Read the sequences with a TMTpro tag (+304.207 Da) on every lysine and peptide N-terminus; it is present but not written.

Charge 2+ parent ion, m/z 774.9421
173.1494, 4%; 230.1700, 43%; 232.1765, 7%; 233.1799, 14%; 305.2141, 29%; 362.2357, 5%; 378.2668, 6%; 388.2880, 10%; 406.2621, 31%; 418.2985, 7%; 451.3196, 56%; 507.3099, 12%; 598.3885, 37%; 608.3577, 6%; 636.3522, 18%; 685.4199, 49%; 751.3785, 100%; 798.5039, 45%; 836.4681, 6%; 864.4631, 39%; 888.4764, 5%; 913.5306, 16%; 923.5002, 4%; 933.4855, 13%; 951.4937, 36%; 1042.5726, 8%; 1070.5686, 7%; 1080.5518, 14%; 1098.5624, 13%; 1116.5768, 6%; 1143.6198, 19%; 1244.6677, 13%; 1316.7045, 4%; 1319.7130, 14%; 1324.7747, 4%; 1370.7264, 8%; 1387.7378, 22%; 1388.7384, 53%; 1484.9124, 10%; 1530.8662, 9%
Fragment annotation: 451.32 -> y1 | 598.39 -> y2 | 685.42 -> y3 | 798.50 -> y4 | 913.53 -> y5 | 1042.57 -> y6 | 1143.62 -> y7 | 406.26 -> b1 | 507.31 -> b2 | 636.35 -> b3 | 751.38 -> b4 | 864.46 -> b5 | 951.49 -> b6 | 1098.56 -> b7 | 933.49 -> b6-H2O | 1080.55 -> b7-H2O | 378.27 -> a1 | 608.36 -> a3 | 836.47 -> a5 | 923.50 -> a6 | 1070.57 -> a7 | 305.21 -> tag ion
Proposed sequence: TTEDLSFK (confidence 99%)
Modifications: only the fixed ones | Chemical formula: C57[13C]14H115N11[15N]4O22 | Monoisotopic mass: 1547.8692 Da | Explained intensity: 70% | Bonds covered: 7 of 7 | From protein: Tyrosine-protein kinase Yes (Yes1, Q04736) | Protein's organism: Mus musculus

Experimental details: Organism: Mus musculus. Sample conditions: strain: C57BL/6J; genotype: wild type; mixed in run: ages 6, 15, 24 and 30 months. The proteins underwent trypsin digestion. MS/MS acquired on Orbitrap Fusion Lumos.